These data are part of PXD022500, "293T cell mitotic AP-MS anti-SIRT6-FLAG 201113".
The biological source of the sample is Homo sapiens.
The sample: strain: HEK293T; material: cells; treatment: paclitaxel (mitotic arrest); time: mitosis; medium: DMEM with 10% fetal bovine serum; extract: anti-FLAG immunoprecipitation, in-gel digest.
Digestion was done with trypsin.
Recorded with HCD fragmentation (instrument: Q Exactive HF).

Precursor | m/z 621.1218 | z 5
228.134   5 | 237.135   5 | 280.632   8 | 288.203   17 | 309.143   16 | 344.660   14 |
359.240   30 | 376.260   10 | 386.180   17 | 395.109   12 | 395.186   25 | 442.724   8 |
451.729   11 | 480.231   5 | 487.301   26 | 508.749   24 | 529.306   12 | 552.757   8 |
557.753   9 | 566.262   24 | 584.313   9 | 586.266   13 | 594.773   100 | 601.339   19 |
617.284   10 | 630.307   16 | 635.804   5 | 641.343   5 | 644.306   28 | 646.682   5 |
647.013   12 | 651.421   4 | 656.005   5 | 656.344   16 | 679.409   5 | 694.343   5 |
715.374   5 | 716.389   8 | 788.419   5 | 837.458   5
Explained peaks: y4 = 529.306, b2 +HV = 237.135, b5 +DAH[+57.0215] = 617.284, b5++ = 309.143, b6++ +A = 344.660, b7++ +T = 395.186, b8++ +L = 451.729, b10++ +SD = 552.757, b7-H2O++ = 386.180, b8-H2O++ = 442.724
Likeliest peptide: HVDAH[+57.0215]ATLSDGVVVQVMGLLSNSGQPERK
Estimated confidence: outside chance, 20%
Lower-ranked matches: HVD[+57.0215]AHATLSDGVVVQVMGLLSNSGQPERK (outside chance, 10%); other (favoured, 70%)